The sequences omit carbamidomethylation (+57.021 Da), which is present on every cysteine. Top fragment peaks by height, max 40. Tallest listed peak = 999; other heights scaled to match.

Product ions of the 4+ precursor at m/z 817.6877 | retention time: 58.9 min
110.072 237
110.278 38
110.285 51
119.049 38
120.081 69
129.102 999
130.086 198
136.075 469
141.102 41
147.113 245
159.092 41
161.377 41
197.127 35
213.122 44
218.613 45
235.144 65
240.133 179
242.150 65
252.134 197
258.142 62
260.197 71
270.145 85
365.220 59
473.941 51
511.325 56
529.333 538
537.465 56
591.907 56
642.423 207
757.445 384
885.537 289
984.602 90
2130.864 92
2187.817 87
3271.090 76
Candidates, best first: {"KELQKWDFIHMIQM(ox)LYYVKDIPATLK": "50%", "KELQKWDFIHM(ox)IQMLYYVKDIPATLK": "40%"}
Protein match: Histamine N-methyltransferase (HNMT, P50135)
Residues: 131-156
Precursor neutral mass: 3266.722 Da
Peak labels under the best match: y1 at 147.113 | y2 at 260.197 | y5 at 529.333 | y6 at 642.423 | y7 at 757.445 | y8 at 885.537 | y9 at 984.602 | b2 at 258.142 | y1-H2O at 129.102 | y1-NH3 at 130.086 | y5-H2O at 511.325 | b2-H2O at 240.133 | internal LQ at 242.150 | internal PAT-H2O at 252.134 | internal PAT at 270.145 | imm(H) at 110.072 | imm(F) at 120.081 | imm(Y) at 136.075 | imm(W) at 159.092

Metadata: Organism of origin: Homo sapiens. The protease used was trypsin. The experiment used HCD for fragmentation.